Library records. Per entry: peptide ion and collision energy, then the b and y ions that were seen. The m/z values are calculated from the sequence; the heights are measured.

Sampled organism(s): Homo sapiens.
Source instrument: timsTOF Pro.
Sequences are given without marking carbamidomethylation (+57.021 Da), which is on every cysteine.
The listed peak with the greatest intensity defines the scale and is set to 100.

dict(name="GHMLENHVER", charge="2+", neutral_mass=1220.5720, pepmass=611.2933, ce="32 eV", peaks=[(195.088,20,"b2"),(304.162,53,"y2"),(326.128,50,"b3"),(403.230,16,"y3"),(439.212,20,"b4"),(540.289,50,"y4"),(568.255,37,"b5"),(654.332,28,"y5"),(783.374,39,"y6"),(896.458,48,"y7"),(918.425,25,"b8"),(1027.499,100,"y8")])

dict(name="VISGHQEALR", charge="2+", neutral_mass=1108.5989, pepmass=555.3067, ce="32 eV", peaks=[(488.283,27,"y4"),(616.341,80,"y5"),(751.373,42,"b7"),(753.400,37,"y6"),(810.422,40,"y7"),(822.410,42,"b8"),(897.454,100,"y8"),(935.495,34,"b9"),(1010.538,31,"y9")])

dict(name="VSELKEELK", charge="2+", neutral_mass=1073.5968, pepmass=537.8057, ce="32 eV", peaks=[(260.197,29,"y2"),(316.150,25,"b3"),(389.239,30,"y3"),(429.234,18,"b4"),(518.282,6,"y4"),(646.377,50,"y5"),(686.372,20,"b6"),(759.461,61,"y6"),(815.415,43,"b7"),(888.504,100,"y7"),(928.499,21,"b8"),(975.536,49,"y8")])

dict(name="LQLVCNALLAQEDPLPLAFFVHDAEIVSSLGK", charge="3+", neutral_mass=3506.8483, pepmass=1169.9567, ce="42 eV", peaks=[(355.234,47,"b3"),(454.302,65,"b4"),(614.333,46,"b5"),(774.906,100,"y14^2+"),(799.413,66,"b7"),(832.477,40,"y8"),(912.497,27,"b8"),(915.493,45,"y17^2+"),(1025.581,21,"b9"),(1096.618,50,"b10"),(1142.597,55,"y21^2+"),(1206.626,43,"y22^2+"),(1242.145,49,"y23^2+"),(1298.687,41,"y24^2+"),(1353.719,54,"b12"),(1390.747,62,"y26^2+"),(1527.784,27,"y28^2+")])

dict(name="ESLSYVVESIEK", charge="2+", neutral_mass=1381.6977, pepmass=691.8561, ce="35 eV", peaks=[(276.155,65,"y2"),(330.166,38,"b3"),(417.198,48,"b4"),(476.271,42,"y4"),(605.314,41,"y5"),(679.330,74,"b6"),(704.383,100,"y6"),(778.398,91,"b7"),(803.451,77,"y7"),(966.514,52,"y8"),(1053.546,24,"y9"),(1166.630,35,"y10")])

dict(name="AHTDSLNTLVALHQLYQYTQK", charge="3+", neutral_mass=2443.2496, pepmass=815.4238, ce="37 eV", peaks=[(420.696,58,"b8^2+"),(512.210,64,"b5"),(536.277,41,"y8^2+"),(539.282,61,"y4"),(562.291,44,"b11^2+"),(667.341,30,"y5"),(739.337,41,"b7"),(746.401,31,"y12^2+"),(807.934,60,"b15^2+"),(830.404,60,"y6"),(840.385,47,"b8"),(853.467,83,"y14^2+"),(889.465,42,"b16^2+"),(910.489,65,"y15^2+"),(943.488,38,"y7"),(953.469,64,"b9"),(953.495,50,"b17^2+"),(1010.547,69,"y17^2+"),(1071.547,100,"y8"),(1085.550,63,"b19^2+"),(1118.584,39,"y19^2+"),(1208.606,44,"y9"),(1236.658,6,"b12"),(1392.727,23,"y11")])

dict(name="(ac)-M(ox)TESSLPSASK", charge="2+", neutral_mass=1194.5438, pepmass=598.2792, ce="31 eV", peaks=[(234.145,89,"y2"),(392.214,95,"y4"),(489.267,40,"y5"),(602.351,45,"y6"),(776.415,60,"y8"),(905.457,100,"y9"),(1006.505,96,"y10")])

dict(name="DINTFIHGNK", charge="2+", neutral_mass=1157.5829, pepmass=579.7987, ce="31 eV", peaks=[(229.118,46,"b2"),(455.236,100,"y4"),(568.320,26,"y5"),(715.389,16,"y6"),(816.436,27,"y7"),(930.479,60,"y8")])